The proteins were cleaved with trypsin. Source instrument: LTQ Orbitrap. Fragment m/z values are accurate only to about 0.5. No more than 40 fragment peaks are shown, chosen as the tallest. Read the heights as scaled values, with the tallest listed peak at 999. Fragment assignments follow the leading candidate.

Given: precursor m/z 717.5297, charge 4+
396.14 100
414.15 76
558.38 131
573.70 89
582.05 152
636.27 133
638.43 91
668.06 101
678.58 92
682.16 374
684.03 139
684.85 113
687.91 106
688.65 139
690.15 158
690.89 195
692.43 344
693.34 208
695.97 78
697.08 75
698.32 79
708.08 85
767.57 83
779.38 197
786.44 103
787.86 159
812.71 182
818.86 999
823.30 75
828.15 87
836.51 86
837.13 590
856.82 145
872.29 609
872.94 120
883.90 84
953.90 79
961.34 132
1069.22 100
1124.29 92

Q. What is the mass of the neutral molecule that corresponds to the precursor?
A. With 1.00728 as the proton mass, (m/z − 1.00728) × 4 = 2866.090 Da.

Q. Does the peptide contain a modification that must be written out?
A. Yes, as follows: phosphorylation on S13.

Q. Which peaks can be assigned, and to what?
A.
- y10 2+, 638.43
- y11 2+, 695.97
- y12 2+, 779.38
- y13 2+, 837.13
- y13 3+, 558.38
- y14 2+, 872.29
- y14 3+, 582.05
- y15 2+, 953.90
- y17 2+, 1069.22
- y18 3+, 767.57
- y20 3+, 818.86
- y21 3+, 856.82
- b4, 414.15
- b9, 961.34
- b10, 1124.29
- y14-H3PO4 2+, 823.30
- b4-H2O, 396.14
- b13-H3PO4 2+, 690.15
- y13-H3PO4 2+ or b14-H2O 2+, 787.86

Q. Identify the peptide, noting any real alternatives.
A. EGINPGYDDYADS[Phospho]DEDQHDAYLER, confident

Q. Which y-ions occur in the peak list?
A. y10, y11, y12, y13, y14, y15, y17, y18, y20 and y21.

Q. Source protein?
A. FACT complex subunit SSRP1 (Ssrp1, Q08943), residues 432 to 455.

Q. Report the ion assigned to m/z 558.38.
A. The peak at m/z 558.38 comes from y13 3+, that is, the last 13 residues (DSDEDQHDAYLER), charge 3+.